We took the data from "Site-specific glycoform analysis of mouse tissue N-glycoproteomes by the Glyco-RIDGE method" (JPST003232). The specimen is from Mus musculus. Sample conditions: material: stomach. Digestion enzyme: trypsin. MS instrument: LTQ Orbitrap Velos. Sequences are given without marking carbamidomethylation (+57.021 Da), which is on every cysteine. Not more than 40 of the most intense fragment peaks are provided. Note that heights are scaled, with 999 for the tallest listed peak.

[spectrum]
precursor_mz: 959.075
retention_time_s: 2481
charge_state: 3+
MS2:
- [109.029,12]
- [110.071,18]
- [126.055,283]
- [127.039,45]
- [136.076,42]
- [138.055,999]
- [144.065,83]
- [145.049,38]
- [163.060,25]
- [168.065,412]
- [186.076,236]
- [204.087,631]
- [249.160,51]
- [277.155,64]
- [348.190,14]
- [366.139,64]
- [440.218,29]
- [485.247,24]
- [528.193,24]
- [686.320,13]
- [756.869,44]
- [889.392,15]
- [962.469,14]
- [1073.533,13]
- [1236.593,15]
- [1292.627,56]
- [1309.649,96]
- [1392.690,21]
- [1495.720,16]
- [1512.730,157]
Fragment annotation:
ion	m/z
y3 +SNK	348.19
y4 +H	485.25
y6 +SN	686.32
b2 +YL	277.16
b3 +Y	440.22
b8	962.47
a2	249.16
HexNAc fragment	138.06
HexNAc fragment	144.07
HexNAc-2H2O	168.07
HexNAc-H2O	186.08
HexNAc	204.09
HexHexNAc	366.14
Hex2HexNAc	528.19
Y1^2	756.87
Y0	1309.65
Y1	1512.73
immonium H	110.07
immonium Y	136.08
Match: YLYLASNHSNK carrying about 1566 Da of N-glycan of unsettled composition (confidence 90%)
Precursor neutral mass: 2874.203 Da